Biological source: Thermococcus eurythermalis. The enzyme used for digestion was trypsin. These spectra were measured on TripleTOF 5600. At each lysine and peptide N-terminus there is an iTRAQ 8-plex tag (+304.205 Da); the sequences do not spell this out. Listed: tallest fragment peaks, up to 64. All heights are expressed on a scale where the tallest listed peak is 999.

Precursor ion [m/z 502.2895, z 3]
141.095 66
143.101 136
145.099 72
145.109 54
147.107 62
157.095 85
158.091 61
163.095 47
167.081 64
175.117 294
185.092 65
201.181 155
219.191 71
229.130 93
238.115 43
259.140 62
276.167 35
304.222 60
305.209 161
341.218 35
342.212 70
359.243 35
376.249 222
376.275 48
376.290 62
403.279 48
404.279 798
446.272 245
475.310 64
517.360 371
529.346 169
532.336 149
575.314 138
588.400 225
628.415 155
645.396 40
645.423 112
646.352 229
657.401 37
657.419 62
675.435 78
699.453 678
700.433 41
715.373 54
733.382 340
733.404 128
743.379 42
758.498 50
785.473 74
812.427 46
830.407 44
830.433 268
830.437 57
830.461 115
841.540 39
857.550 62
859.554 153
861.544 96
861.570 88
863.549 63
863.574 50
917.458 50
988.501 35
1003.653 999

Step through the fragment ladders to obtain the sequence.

Precursor m/z 502.2895, charge 3+, neutral mass 1503.847 Da.

From the C-terminus, the y series, with water plus one proton (19.018) as its origin:
y1 175.117: +156.099 = R
y2 276.167: +101.050 = T
y4 446.272: +170.105 = a gap consistent with A + V, or G + L/I
y5 575.314: +129.042 = E
y6 646.352: +71.038 = A
y7 733.382: +87.030 = S
y8 830.437: +97.055 = P
y9 917.458: +87.021 = S
y10 988.501: +71.043 = A
From the last y ion up to MH+: 516.35 = a gap consistent with L/I + V, after taking off the terminal +304.21

We read the b series from the N-terminus, starting from a proton (1.007):
b1 404.279: +403.272 = V with the terminal +304.21
b2 517.360: +113.081 = L/I
b3 588.400: +71.040 = A
b4 675.435: +87.035 = S

That gives VLASPSAE{170.105}TR; these steps do not settle the rest. Mass does not tell L from I, so L stands for either.

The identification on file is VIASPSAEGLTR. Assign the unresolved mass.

The gap of 170.105 is GL, calculated 170.106.
Calculated mass 1503.856 Da; observed 1503.847 Da.

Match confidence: 0.99
Fragment annotation: 175.12 y1; 276.17 y2; 446.27 y4; 575.31 y5; 646.35 y6; 733.38 y7; 830.44 y8; 917.46 y9; 988.50 y10; 404.28 b1; 517.36 b2; 588.40 b3; 675.44 b4; 158.09 y1-NH3; 259.14 y2-NH3; 715.37 y7-H2O; 812.43 y8-H2O; 657.42 b4-H2O; 376.29 a1
Likely also present: AVGILAR, charge 2, m/z 502.33; its peaks: 529.35 y5; 532.34 b3; 628.42 y6; 645.42 b4